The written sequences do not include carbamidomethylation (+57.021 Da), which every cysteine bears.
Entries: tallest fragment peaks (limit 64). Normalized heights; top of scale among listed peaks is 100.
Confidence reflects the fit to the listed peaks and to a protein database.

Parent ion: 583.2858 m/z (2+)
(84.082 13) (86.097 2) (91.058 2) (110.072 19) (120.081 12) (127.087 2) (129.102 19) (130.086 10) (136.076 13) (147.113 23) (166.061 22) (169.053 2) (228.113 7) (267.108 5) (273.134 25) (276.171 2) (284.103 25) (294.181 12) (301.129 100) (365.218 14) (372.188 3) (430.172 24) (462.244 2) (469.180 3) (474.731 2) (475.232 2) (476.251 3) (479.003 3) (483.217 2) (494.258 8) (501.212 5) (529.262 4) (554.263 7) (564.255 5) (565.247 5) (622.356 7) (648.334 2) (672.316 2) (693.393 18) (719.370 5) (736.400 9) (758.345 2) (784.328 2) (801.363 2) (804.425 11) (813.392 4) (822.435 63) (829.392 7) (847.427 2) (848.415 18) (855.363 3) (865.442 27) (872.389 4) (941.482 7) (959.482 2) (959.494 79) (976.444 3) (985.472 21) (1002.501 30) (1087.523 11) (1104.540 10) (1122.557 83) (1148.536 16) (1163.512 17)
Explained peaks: y1 at 147.11, y2 at 294.18, y3 at 365.22, y4 at 494.26, y6 at 736.40, y7 at 865.44, y8 at 1002.50, b2 at 301.13, b3 at 430.17, b4 at 501.21, b5 at 672.32, b7 at 872.39, y1-H2O at 129.10, y1-NH3 at 130.09, y2-H2O at 276.17, y4-H2O at 476.25, y5-NH3 at 648.33, y6-NH3 at 719.37, y7-H2O at 847.43, y7-NH3 at 848.42, y8-NH3 at 985.47, b6-NH3 at 784.33, b7-NH3 at 855.36, a2 at 273.13, internal-HE at 267.11, internal-EAK(+43.01) at 372.19, K-NH3 immonium at 84.08, H immonium at 110.07, F immonium at 120.08, Y immonium at 136.08
Putative IDs: {"YHEAK(+43.01)EAFK": 0.90}
Formula: C53H76N14O16 | Calculated monoisotopic mass: 1164.5564 Da | Error: +0.6 ppm | Share of listed intensity explained: 50% | Bonds covered: 8 of 8 | Measured neutral mass: 1164.557 Da

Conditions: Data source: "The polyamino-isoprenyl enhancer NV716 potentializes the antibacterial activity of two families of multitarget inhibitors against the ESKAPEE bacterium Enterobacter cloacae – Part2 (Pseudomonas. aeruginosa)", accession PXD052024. This sample is of Pseudomonas aeruginosa BWHPSA046 origin. Recorded for this sample: strain: PAO1; material: total cell lysate; extract: streptavidin enrichment of desthiobiotin-clicked proteins. Enzymatic digestion was performed using trypsin. Acquisition instrument: Q Exactive Plus. Peaks come from MaxQuant's processed lists, in which most multiply charged fragments are given as 1+.